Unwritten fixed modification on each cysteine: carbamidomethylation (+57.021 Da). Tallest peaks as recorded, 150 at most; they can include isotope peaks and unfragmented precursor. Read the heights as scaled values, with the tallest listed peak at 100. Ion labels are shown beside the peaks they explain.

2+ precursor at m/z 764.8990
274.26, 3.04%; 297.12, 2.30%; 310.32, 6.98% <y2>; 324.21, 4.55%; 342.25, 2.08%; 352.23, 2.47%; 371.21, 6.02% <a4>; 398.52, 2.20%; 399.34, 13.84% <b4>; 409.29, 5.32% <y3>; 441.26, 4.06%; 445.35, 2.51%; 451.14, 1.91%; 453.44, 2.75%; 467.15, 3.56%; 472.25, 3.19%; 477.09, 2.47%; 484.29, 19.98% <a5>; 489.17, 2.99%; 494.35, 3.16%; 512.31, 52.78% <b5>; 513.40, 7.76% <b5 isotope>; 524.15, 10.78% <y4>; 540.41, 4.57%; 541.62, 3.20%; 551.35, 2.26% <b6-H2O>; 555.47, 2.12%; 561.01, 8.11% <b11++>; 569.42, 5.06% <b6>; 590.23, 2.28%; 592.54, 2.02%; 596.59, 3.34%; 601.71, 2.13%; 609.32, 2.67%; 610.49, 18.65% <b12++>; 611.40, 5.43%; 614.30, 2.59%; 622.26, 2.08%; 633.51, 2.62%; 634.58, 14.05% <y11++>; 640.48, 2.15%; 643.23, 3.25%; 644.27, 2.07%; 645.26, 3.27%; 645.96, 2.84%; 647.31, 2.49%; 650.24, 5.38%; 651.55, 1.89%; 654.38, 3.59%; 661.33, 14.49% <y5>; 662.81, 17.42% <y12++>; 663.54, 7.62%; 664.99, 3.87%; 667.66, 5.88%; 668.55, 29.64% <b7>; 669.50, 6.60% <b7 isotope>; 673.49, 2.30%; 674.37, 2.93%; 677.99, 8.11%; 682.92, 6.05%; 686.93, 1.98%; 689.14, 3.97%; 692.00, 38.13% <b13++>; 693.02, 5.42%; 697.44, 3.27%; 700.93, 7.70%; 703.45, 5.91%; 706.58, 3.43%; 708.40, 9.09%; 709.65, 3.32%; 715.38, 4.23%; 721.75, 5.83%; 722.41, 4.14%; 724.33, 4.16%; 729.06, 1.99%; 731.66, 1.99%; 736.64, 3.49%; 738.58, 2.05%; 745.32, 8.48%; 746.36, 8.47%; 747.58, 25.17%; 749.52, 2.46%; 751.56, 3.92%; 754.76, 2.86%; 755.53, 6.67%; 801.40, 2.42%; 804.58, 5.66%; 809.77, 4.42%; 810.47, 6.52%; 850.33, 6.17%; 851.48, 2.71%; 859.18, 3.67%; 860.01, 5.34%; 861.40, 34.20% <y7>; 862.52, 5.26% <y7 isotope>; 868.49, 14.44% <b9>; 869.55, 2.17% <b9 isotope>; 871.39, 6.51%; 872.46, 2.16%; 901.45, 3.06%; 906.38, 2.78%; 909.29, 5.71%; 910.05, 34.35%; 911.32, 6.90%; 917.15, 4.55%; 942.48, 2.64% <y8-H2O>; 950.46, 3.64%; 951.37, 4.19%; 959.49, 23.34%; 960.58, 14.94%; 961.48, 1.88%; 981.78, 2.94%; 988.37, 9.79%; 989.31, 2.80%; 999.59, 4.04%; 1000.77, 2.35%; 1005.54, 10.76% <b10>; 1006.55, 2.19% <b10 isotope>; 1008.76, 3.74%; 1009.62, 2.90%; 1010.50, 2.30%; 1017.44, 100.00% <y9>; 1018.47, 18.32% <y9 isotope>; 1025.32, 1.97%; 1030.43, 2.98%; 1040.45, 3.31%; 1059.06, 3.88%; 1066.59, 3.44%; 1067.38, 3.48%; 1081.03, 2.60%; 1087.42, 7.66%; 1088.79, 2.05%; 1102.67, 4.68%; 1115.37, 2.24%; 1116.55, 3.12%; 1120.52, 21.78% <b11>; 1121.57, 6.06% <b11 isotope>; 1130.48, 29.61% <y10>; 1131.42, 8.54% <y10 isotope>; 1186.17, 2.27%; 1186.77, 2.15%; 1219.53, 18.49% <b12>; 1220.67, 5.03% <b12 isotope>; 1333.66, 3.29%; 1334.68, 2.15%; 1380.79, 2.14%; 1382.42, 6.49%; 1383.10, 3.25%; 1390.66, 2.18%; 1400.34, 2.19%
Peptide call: GFGHIGVTVHDVYK, 99%
Mods: none; Elemental formula: C71H105N19O19; Calculated mass: 1527.7834 Da; Precursor mass error: +0.0 ppm; Intensity explained: 52%; Bonds covered: 11 of 13; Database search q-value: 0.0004; Observed mass: 1527.783 Da

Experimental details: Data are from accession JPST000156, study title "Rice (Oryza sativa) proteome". Material from Oryza sativa was analysed. Shotgun proteogenomics of undifferentiated cultured rice cells to build a proteome database that maps peptides to the rice genome and finds novel gene features. Tryptic digests were analysed unfractionated or after strong cation exchange or isoelectric focusing fractionation. Sample details: material: undifferentiated cultured cells; extract: tryptic digest. Enzymatic digestion was performed using trypsin. MS instrument: LTQ Orbitrap. Low-resolution MS/MS; allow 0.5 m/z on fragment masses.